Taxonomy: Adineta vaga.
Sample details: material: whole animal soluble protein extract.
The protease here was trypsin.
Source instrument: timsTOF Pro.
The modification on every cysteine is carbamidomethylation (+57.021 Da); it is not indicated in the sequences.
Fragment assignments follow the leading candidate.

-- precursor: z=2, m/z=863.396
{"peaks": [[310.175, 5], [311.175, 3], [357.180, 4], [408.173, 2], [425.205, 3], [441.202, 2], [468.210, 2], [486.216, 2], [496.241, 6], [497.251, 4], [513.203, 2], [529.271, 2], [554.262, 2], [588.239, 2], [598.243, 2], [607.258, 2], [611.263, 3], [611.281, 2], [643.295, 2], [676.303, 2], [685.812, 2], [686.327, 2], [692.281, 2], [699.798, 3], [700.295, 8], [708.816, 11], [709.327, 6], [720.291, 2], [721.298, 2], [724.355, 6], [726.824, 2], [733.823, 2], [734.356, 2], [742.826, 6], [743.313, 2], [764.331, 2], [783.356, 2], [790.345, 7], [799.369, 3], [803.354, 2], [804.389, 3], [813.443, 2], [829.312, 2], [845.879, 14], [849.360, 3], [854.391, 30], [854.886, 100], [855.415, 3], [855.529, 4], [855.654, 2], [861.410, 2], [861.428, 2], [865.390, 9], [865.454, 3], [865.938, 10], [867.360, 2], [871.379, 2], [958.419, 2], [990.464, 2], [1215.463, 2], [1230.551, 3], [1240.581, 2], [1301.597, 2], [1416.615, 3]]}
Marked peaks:
y2 310.18
y3 425.21
y4 496.24
y5 611.26
y6 724.36
y7 861.41
y10 1240.58
y12^2 742.83
y13^2 799.37
b3 357.18
b4 486.22
b7 865.39
b10 1230.55
b11 1301.60
b12 1416.62
b12^2 708.82
b13^2 790.35
y3-NH3 408.17
y11-H2O^2 676.30
y12-H2O^2 733.82
b4-H2O 468.21
b6-NH3 720.29
b10-NH3^2 607.26
b12-H2O^2 699.80
b12-NH3^2 700.30
parent-H2O^2 854.39
parent-NH3^2 854.89
Top candidate: QLDENHQHLDADYK
Confidence: 99%
Modified residues: none | Cleavages seen: 11 of 13 | Measured neutral mass: 1724.777 Da | Stretches of unproven order: N5-Q7